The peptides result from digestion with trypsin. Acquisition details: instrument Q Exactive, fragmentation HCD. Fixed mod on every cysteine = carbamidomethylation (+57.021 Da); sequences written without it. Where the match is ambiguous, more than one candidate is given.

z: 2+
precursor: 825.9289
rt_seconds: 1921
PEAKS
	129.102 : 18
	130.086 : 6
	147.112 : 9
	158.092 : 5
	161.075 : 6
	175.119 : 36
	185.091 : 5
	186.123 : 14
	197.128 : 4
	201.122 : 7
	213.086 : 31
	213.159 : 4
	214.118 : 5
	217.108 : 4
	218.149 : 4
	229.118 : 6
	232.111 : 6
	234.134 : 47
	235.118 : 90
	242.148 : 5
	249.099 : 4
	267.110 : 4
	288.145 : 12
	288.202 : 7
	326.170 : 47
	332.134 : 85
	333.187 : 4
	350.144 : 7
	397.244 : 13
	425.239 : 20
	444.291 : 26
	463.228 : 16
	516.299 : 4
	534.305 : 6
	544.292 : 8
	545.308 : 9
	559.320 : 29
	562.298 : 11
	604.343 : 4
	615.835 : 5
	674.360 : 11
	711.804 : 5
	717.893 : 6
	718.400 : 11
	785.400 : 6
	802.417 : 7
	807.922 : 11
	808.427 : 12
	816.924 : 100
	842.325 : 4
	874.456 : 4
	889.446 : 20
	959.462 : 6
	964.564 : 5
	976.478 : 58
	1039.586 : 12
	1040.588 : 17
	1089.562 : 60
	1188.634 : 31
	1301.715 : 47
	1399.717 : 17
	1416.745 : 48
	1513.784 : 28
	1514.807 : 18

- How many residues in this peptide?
  15 amino acid residues.

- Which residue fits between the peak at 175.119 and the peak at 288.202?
  Observed difference: 113.083. Matching residue: leucine or isoleucine (L/I). Residue mass: 113.084.

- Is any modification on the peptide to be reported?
  No modifications to list.

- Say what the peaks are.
  175.119: y1, 288.202: y2, 674.360: y6, 802.417: y7, 889.446: y8, 976.478: y9, 1089.562: y10, 1188.634: y11, 1301.715: y12, 1416.745: y13, 1513.784: y14, 235.118: b2, 350.144: b3, 463.228: b4, 562.298: b5, 158.092: y1-17, 1399.717: y13-17, 217.108: b2-18, 332.134: b3-18, 544.292: b5-18, 534.305: a5, 816.924: precursor-18^2, 185.091: internal PD-28, 201.122: internal IS, 213.086: internal PD, 213.159: internal LV, 229.118: internal DL, 242.148: internal QL, 326.170: internal PDL, 425.239: internal PDLV

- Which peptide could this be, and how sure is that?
  * HPDLVISSQGSNQLR (confidence 99%)

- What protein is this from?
  Protein translocase subunit SecD (secD, P0AG91), residues 197 to 211.

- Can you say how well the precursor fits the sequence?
  Against the calculated m/z of 825.9315, the error is -3.2 ppm.

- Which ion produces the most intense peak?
  The peak at m/z 816.924 is assigned to precursor-18^2, which represents the whole peptide after loss of water.